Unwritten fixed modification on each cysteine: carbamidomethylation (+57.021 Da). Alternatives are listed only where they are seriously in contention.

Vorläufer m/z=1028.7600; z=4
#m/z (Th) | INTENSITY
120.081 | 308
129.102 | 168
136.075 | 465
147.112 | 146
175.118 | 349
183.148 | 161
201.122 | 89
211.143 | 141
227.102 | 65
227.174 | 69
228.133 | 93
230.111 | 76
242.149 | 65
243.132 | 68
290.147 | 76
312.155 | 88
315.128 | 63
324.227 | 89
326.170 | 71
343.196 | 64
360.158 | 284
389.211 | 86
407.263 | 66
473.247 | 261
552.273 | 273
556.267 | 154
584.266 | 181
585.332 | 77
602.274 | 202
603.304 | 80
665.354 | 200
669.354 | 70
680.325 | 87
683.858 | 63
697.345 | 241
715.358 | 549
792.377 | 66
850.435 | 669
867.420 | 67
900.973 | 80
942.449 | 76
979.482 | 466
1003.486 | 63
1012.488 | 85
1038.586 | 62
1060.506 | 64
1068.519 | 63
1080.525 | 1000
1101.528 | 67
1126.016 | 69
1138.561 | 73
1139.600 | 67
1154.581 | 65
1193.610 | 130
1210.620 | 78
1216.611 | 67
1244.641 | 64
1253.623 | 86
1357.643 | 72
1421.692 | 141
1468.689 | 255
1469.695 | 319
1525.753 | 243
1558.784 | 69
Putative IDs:
- N(+0.98)GSITQIPILTMPNDDITHPIPDLTGYITEGQIYVDR (fairly confident, 85%)
- another sequence or form (doubtful, 15%)
Molecular formula: C182H287N45O61S | Calculated mass: 4111.0460 Da | Share of listed intensity explained: 60% | Protein match: V-type proton ATPase subunit B, brain isoform (ATP6V1B2, P21281) | Protein positions: 345-381 | Species: Homo sapiens | Precursor neutral mass: 4111.011 Da
Identified fragments:
ion	m/z
y1	175.118
y2	290.147
y3	389.211
y4	552.273
y5	665.354
y7	850.435
y8	979.482
y9	1080.525
y10	1193.610
y25 2+	1421.692
b6	602.274
b7	715.358
b10	1038.586
b6-H2O	584.266
b7-H2O	697.345
b12-NH3	1253.623
b29-NH3 2+	1558.784
internal-IP-CO	183.148
internal-SI	201.122
internal-IP	211.143
internal-IL	227.174
internal-TQ	230.111
internal-QI	242.149
internal-EGQ	315.128
internal-IPI	324.227
internal-IPD	326.170
internal-ITQ	343.196
immonium Y	136.075

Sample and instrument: The sample is from Homo sapiens. Sample conditions: run type: fraction series; strain: HEK293; material: cells; dose: 1 mg peptide; fraction: 01. The digest was prepared with trypsin. How were the ions fragmented? By HCD.